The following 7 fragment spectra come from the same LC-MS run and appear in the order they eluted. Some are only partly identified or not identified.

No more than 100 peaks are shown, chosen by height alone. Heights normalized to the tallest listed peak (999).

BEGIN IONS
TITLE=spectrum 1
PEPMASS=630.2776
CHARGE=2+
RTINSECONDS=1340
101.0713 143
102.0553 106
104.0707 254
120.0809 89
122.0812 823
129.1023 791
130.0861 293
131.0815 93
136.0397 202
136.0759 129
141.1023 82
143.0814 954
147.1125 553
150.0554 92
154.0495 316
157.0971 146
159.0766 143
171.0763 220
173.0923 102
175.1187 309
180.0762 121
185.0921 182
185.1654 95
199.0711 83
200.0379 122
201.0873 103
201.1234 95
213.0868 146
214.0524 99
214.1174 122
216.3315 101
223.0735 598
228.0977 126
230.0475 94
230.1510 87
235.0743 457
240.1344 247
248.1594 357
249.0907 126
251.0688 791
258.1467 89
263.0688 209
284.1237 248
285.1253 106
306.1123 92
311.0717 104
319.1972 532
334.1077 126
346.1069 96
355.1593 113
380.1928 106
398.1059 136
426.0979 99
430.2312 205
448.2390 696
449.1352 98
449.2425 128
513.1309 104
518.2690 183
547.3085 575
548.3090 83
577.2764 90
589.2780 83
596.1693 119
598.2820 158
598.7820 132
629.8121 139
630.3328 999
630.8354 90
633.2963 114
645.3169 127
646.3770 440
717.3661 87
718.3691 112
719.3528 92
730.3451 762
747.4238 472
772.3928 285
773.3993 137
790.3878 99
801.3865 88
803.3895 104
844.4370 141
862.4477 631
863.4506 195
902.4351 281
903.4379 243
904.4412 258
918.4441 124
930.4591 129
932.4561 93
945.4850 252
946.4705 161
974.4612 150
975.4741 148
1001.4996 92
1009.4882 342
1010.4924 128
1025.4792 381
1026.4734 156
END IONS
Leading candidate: SM[Dioxidation]M[Oxidation]DTVVEATK
Certainty: good
Annotated peaks: 102.0553 [imm E]; 129.1023 [y1-H2O+]; 130.0861 [y1-NH3+]; 147.1125 [y1+]; 223.0735 [a2+]; 230.1510 [y2-H2O+]; 248.1594 [y2+]; 251.0688 [b2+]; 319.1972 [y3+]; 334.1077 [b3-CH4SO+]; 398.1059 [b3+]; 426.0979 [internal M[Dioxidation]M[Oxidation]D]; 430.2312 [y4-H2O+]; 448.2390 [y4+]; 449.1352 [b4-CH4SO+]; 449.2425 [y4+ iso1]; 513.1309 [b4+]; 547.3085 [y5+]; 548.3090 [y5+ iso1]; 596.1693 [b5-H2O+]; 598.2820 [precursor-CH4SO++]; 598.7820 [precursor-CH4SO++ iso1]; 646.3770 [y6+]; 747.4238 [y7+]; 844.4370 [y8-H2O+]; 862.4477 [y8+]; 863.4506 [y8+ iso1]; 945.4850 [y9-CH4SO+]; 1009.4882 [y9+]; 1010.4924 [y9+ iso1]

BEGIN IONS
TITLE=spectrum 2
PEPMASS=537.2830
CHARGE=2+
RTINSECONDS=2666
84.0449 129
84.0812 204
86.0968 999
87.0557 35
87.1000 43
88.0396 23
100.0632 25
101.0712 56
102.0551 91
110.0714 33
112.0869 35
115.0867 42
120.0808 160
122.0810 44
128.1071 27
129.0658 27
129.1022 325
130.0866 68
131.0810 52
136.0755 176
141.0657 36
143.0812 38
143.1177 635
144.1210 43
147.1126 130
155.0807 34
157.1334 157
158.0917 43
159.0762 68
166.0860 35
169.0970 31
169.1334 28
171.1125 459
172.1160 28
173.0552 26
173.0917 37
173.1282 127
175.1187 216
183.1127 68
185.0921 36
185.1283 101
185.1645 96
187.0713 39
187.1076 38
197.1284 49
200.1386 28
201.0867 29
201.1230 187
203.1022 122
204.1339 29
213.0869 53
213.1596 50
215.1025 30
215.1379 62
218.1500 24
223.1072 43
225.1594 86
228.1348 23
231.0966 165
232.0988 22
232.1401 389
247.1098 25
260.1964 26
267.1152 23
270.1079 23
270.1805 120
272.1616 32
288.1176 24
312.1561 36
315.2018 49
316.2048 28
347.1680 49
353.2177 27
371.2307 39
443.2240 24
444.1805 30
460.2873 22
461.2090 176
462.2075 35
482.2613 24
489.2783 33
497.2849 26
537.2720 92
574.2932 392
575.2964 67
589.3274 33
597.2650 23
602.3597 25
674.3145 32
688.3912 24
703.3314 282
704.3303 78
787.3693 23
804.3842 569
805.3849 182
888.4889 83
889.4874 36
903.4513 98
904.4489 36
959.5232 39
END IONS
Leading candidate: GLVTEINN[Deamidated]GR
Certainty: firm
Annotated peaks: 84.0449 [imm E-H2O]; 86.0968 [imm L/I]; 87.0557 [imm N]; 87.1000 [imm L/I iso1]; 102.0551 [imm E]; 112.0869 [imm R-NH3]; 143.1177 [a2+]; 144.1210 [a2+ iso1]; 158.0917 [y1-NH3+]; 171.1125 [b2+]; 172.1160 [b2+ iso1]; 173.0552 [internal N[Deamidated]G]; 173.1282 [internal VT-CO]; 175.1187 [y1+]; 183.1127 [internal VT-H2O]; 185.1645 [internal LV-CO]; 200.1386 [internal IN-CO]; 201.1230 [internal VT]; 203.1022 [internal TE-CO]; 213.0869 [internal TE-H2O]; 213.1596 [internal LV]; 228.1348 [internal IN]; 231.0966 [internal TE]; 232.0988 [internal TE iso1]; 232.1401 [y2+]; 270.1805 [b3+]; 347.1680 [y3+]; 353.2177 [b4-H2O+]; 371.2307 [b4+]; 443.2240 [y8-H2O++]; 444.1805 [y4-NH3+]; 461.2090 [y4+]; 482.2613 [b5-H2O+]; 574.2932 [y5+]; 575.2964 [y5+ iso1]; 703.3314 [y6+]; 704.3303 [y6+ iso1]; 804.3842 [y7+]; 805.3849 [y7+ iso1]; 903.4513 [y8+]; 904.4489 [y8+ iso1]

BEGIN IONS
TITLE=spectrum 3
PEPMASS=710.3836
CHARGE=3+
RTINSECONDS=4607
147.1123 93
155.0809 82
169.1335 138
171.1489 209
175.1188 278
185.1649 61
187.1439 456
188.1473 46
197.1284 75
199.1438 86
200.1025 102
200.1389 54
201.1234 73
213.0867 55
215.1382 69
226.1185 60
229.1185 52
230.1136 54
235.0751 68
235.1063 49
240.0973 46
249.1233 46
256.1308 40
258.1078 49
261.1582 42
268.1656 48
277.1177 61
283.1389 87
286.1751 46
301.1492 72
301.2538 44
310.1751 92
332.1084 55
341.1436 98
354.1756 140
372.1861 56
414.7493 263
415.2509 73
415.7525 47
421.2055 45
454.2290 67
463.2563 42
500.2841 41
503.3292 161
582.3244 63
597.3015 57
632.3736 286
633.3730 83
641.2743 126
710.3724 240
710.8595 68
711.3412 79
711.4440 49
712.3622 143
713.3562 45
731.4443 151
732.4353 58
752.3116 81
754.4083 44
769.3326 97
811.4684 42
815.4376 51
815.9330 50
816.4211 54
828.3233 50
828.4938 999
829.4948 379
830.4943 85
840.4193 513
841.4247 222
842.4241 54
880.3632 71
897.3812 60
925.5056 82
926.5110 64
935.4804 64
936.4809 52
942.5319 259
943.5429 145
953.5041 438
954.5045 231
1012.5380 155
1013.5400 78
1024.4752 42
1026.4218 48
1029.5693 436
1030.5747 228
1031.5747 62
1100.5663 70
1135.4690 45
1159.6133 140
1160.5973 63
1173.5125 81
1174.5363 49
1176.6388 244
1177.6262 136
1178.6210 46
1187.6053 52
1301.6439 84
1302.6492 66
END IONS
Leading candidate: unknown

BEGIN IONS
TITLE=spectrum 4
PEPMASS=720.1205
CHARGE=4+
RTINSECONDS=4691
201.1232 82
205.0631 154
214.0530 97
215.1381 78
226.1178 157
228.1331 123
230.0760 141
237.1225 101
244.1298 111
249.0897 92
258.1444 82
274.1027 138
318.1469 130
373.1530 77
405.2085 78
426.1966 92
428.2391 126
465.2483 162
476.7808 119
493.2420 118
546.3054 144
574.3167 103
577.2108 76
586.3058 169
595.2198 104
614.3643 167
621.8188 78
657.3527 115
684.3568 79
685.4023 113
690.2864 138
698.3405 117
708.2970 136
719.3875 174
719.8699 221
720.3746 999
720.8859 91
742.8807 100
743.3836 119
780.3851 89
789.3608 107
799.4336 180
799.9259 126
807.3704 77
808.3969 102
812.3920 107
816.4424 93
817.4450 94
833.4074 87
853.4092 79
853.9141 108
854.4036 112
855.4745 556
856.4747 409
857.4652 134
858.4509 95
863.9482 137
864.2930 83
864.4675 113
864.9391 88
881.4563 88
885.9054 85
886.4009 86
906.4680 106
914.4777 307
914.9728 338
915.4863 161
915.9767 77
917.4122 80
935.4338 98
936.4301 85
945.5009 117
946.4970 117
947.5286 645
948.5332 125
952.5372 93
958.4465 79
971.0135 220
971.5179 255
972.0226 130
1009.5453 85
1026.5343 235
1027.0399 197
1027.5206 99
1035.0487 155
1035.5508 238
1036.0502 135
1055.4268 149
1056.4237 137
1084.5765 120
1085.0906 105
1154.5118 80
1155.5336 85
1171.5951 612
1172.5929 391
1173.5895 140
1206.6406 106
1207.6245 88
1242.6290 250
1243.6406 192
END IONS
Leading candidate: ASTMGM[Oxidation]IVQLTELNKEPEANKNALEK selected as M+2
Certainty: fair
Competing matches: ASTM[Oxidation]GMIVQLTELNKEPEANKNALEK selected as M+2, speculative
Too few site-determining ions to place the modification firmly.
Annotated peaks, assuming the first: 258.1444 [y2-H2O+]; 318.1469 [internal GM[Oxidation]I]; 373.1530 [b4-H2O+]; 574.3167 [y5+]; 577.2108 [b6-H2O+]; 595.2198 [b6+]; 621.8188 [y11++]; 690.2864 [b7-H2O+]; 708.2970 [b7+]; 742.8807 [y13++]; 743.3836 [y13++ iso1]; 789.3608 [b8-H2O+]; 799.4336 [y14++]; 807.3704 [b8+]; 808.3969 [b15-H2O++]; 816.4424 [y7+]; 817.4450 [y7+ iso1]; 863.9482 [y15++]; 906.4680 [y24+++]; 914.4777 [y16++]; 914.9728 [y16++ iso1]; 917.4122 [b9-H2O+]; 935.4338 [b9+]; 936.4301 [b9+ iso1]; 971.0135 [y17++]; 971.5179 [y17++ iso1]; 972.0226 [y17++ iso2]; 1026.5343 [y18-NH3++]; 1027.0399 [y18-NH3++ iso1]; 1035.0487 [y18++]; 1035.5508 [y18++ iso1]; 1036.0502 [y18++ iso2]; 1084.5765 [y19++]; 1242.6290 [y11+]; 1243.6406 [y11+ iso1]

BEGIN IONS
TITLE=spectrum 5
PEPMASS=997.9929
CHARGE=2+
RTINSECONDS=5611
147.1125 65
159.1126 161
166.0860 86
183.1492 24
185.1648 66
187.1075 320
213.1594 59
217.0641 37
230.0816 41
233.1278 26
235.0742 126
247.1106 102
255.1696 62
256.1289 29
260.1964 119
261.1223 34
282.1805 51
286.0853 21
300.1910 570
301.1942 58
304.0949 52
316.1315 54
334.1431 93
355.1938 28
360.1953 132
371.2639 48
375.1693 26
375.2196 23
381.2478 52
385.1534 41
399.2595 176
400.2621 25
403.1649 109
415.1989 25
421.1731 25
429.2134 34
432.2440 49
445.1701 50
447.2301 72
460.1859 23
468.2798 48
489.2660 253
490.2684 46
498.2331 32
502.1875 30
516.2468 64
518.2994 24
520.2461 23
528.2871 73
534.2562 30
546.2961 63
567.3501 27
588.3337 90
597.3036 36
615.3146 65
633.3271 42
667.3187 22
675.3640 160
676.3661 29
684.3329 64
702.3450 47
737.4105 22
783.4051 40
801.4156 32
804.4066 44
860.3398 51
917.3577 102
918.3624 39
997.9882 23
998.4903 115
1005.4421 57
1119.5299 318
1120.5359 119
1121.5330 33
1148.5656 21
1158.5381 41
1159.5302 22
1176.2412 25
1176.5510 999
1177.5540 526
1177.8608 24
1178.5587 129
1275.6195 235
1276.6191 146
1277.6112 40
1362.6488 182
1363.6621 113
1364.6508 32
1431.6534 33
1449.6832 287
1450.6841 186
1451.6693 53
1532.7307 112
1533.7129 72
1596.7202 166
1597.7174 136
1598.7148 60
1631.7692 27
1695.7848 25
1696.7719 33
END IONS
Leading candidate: SVLVM[Oxidation]SSVGPW[Dioxidation]ESVGGDIK
Certainty: good
Annotated peaks: 147.1125 [y1+]; 159.1126 [a2+]; 185.1648 [internal VL-CO]; 187.1075 [b2+]; 213.1594 [internal VL]; 217.0641 [internal M[Oxidation]S-H2O]; 235.0742 [internal M[Oxidation]S]; 247.1106 [internal VM[Oxidation]]; 260.1964 [y2+]; 282.1805 [b3-H2O+]; 300.1910 [b3+]; 301.1942 [b3+ iso1]; 316.1315 [internal PW[Dioxidation]]; 334.1431 [internal VM[Oxidation]S]; 360.1953 [internal LVM[Oxidation]]; 371.2639 [a4+]; 375.2196 [y3+]; 381.2478 [b4-H2O+]; 399.2595 [b4+]; 400.2621 [b4+ iso1]; 421.1731 [internal VM[Oxidation]SS]; 432.2440 [y4+]; 445.1701 [internal PW[Dioxidation]E]; 489.2660 [y5+]; 490.2684 [y5+ iso1]; 518.2994 [a5+]; 528.2871 [b5-H2O+]; 546.2961 [b5+]; 588.3337 [y6+]; 615.3146 [b6-H2O+]; 633.3271 [b6+]; 675.3640 [y7+]; 676.3661 [y7+ iso1]; 702.3450 [b7-H2O+]; 801.4156 [b8-H2O+]; 804.4066 [y8+]; 997.9882 [precursor++]; 1005.4421 [y9-NH3+]; 1119.5299 [y10+]; 1120.5359 [y10+ iso1]; 1121.5330 [y10+ iso2]; 1158.5381 [y11-H2O+]; 1176.5510 [y11+]; 1177.5540 [y11+ iso1]; 1178.5587 [y11+ iso2]; 1275.6195 [y12+]; 1276.6191 [y12+ iso1]; 1362.6488 [y13+]; 1363.6621 [y13+ iso1]; 1449.6832 [y14+]; 1450.6841 [y14+ iso1]; 1596.7202 [y15+]; 1597.7174 [y15+ iso1]; 1598.7148 [y15+ iso2]; 1695.7848 [y16+]

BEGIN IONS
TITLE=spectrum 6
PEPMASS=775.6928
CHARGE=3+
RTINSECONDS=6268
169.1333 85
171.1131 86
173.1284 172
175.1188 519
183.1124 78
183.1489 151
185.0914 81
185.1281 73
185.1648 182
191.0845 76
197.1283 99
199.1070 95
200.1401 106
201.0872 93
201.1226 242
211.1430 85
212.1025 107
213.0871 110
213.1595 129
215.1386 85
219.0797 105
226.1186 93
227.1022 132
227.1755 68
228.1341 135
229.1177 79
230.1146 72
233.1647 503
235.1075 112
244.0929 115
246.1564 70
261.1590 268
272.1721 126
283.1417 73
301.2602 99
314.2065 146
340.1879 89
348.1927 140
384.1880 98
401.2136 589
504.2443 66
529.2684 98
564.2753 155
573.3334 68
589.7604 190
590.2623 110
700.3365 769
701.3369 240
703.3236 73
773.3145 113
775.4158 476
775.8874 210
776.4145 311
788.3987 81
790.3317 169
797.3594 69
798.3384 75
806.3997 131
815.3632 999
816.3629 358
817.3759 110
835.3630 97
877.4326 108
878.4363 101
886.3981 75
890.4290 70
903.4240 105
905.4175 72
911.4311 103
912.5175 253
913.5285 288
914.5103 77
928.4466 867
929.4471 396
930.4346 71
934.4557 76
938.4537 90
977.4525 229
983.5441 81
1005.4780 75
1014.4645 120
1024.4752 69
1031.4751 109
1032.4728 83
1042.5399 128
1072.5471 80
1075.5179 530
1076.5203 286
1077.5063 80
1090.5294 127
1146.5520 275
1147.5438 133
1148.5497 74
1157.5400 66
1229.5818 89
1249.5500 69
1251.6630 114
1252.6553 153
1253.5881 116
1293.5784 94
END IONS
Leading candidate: FLNEDNGLQM[Oxidation]AFLDGNQPER selected as M+1
Certainty: firm
Annotated peaks: 171.1131 [internal GL]; 175.1188 [y1+]; 191.0845 [internal M[Oxidation]A-CO]; 199.1070 [internal PE-CO]; 200.1401 [internal LN-CO]; 201.1226 [internal LD-CO]; 219.0797 [internal M[Oxidation]A]; 226.1186 [internal QP]; 227.1022 [internal PE]; 228.1341 [internal LN]; 229.1177 [internal LD]; 233.1647 [a2+]; 244.0929 [internal NE]; 261.1590 [b2+]; 384.1880 [y3-NH3+]; 401.2136 [y3+]; 504.2443 [b4+]; 529.2684 [y4+]; 700.3365 [y6+]; 701.3369 [y6+ iso1]; 773.3145 [b7-NH3+]; 790.3317 [b7+]; 797.3594 [y7-H2O+]; 798.3384 [y7-NH3+]; 815.3632 [y7+]; 816.3629 [y7+ iso1]; 886.3981 [b8-NH3+]; 903.4240 [b8+]; 928.4466 [y8+]; 929.4471 [y8+ iso1]; 1031.4751 [b9+]; 1032.4728 [b9+ iso1]; 1075.5179 [y9+]; 1076.5203 [y9+ iso1]; 1146.5520 [y10+]; 1229.5818 [y11-CH4SO+]; 1249.5500 [b11+]; 1293.5784 [y11+]

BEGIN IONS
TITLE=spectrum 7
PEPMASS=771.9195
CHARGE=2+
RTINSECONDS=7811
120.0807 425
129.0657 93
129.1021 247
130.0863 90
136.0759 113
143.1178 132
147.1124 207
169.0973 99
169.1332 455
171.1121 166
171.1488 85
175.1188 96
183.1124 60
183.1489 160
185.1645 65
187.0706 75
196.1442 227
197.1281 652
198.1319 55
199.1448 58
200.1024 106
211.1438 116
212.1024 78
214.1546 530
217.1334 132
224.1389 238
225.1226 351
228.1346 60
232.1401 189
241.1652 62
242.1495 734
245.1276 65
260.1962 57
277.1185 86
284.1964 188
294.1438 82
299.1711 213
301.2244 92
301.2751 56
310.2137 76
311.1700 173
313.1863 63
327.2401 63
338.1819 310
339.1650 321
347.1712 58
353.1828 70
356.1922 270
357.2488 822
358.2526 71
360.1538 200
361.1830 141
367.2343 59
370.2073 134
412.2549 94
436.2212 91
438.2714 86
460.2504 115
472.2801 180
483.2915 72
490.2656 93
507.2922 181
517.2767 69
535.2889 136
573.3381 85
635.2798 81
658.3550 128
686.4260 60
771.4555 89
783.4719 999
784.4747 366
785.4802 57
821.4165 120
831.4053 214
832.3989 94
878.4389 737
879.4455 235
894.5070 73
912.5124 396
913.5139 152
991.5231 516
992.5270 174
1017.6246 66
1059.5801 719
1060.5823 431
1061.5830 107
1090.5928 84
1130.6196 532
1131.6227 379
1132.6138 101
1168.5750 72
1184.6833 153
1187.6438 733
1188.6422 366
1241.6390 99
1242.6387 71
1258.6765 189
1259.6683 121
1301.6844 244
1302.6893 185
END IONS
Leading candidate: unassigned

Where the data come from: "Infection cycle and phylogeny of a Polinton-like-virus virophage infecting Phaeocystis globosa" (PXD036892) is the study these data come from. The study isolates and characterises a virophage (PgVV-14T) that co-infects the alga Phaeocystis globosa together with the giant virus PgV-14T. Proteomics was done on purified viral particles, a virophage-only lysate, and infected versus control cells at early, middle and late infection (4, 6 and 8 h). Sample details: method: Q Exactive HF. Digestion: trypsin. Fragmentation = HCD.